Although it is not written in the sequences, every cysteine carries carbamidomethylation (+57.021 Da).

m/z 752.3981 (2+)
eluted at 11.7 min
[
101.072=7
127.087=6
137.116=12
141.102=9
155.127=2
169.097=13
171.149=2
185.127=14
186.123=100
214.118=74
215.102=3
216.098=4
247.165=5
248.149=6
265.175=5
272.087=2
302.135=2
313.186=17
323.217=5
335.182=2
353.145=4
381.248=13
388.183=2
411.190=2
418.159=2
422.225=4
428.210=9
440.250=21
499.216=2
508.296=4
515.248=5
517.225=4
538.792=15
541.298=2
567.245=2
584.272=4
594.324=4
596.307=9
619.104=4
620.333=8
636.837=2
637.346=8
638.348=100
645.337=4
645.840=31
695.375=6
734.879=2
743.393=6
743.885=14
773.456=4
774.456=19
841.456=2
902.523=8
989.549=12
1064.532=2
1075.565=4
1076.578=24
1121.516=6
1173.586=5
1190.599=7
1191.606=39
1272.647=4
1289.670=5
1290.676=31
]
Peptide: NVVDSSQK[+8.0142]PTPSAR[+10.0083], probability 99%
Modifications: a heavy SILAC label on K8 and a heavy SILAC label on R14
Chemical formula: C49[13C]12H104N14[15N]6O23
Calculated monoisotopic mass: 1502.7808 Da
Share of listed intensity explained: 80%
Organism: Homo sapiens
Order not shown by the fragments: P11-A13
Identified fragments:
immonium Q: 101.072
y1: 185.127
a2: 186.123
b2: 214.118
internal VD: 215.102
internal SQ: 216.098
internal QK[+8.0142]: 265.175
internal VDS: 302.135
b3: 313.186
b4-NH3: 411.190
internal DSSQ: 418.159
b4: 428.210
y4: 440.250
b5: 515.248
y10++: 538.792
y5: 541.298
b6-H2O: 584.272
y11++: 596.307
y6-H2O: 620.333
y12-H2O++: 636.837
y6: 638.348
y12++: 645.840
y13++: 695.375
parent-H2O++: 743.393
parent-NH3++: 743.885
y7: 774.456
y8: 902.523
y9: 989.549
b10: 1064.532
y10: 1076.578
y11-H2O: 1173.586
y11: 1191.606
y12: 1290.676

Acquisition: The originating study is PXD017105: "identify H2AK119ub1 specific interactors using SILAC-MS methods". Taxonomy: Homo sapiens. Sample conditions: strain: HEK293T; material: nuclear extract pull-down; extract: mononucleosome pull-down, in-gel digest; bait: H2AK119ub1 mononucleosome and unmodified H2A mononucleosome mixed. Enzyme: trypsin. The peptide ions were fragmented by HCD; the mass spectrometer was Q Exactive.